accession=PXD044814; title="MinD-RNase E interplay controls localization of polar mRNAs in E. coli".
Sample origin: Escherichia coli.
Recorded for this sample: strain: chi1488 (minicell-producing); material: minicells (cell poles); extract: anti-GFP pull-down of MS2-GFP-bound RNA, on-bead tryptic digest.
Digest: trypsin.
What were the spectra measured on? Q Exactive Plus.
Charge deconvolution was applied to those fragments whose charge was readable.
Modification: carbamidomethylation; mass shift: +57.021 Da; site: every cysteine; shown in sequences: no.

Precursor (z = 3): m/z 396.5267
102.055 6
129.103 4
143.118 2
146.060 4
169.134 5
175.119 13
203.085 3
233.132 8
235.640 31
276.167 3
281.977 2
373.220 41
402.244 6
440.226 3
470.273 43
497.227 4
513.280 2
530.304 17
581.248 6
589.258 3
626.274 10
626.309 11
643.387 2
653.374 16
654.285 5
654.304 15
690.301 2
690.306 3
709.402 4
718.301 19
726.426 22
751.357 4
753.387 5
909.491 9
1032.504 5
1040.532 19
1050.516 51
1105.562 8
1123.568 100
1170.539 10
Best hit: MM[Oxidation]RPGEPPTR
Conf.: uncertain
Runners-up: M[Oxidation]MRPGEPPTR [uncertain]
The fragments leave the site open.
From protein: DNA-directed RNA polymerase subunit beta (rpoB, P0A8V4)
Residues: 369-378
Measured neutral mass: 1186.558 Da
Peak annotations under the best match:
immonium E 102.055
y1 175.119
y4++ 235.640
y2 276.167
y3 373.220
internal RPGE 440.226
y4 470.273
b5 589.258
b6-CH4SO 654.304
a6 690.306
b6 718.301
b7-CH4SO 751.357
y7 753.387
y8 909.491